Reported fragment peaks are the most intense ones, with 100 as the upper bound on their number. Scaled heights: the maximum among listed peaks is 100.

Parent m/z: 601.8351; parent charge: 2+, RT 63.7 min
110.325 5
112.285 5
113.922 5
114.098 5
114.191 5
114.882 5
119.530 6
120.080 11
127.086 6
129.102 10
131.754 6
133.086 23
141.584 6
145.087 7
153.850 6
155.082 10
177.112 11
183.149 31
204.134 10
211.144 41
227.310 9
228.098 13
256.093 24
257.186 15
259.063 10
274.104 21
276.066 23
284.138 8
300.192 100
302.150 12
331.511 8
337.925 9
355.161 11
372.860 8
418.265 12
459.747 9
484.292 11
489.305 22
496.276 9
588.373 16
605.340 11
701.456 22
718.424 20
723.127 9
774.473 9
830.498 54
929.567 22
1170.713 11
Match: DGTVELVATLGK (confidence 0.99)
Mods: none
Elemental formula: C52H91N13O19
Calculated mass: 1201.6554 Da
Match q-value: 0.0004
Observed mass: 1201.656 Da
Fragment ions: y3-NH3 (300.19), y8 (830.50), b3-H2O (256.09), y9 (929.57), y7 (701.46), y5 (489.31), b3 (274.10), y6 (588.37), y4 (418.27), b4-H2O (355.16), y1-H2O (129.10), y2 (204.13)

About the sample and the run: The digest was prepared with trypsin.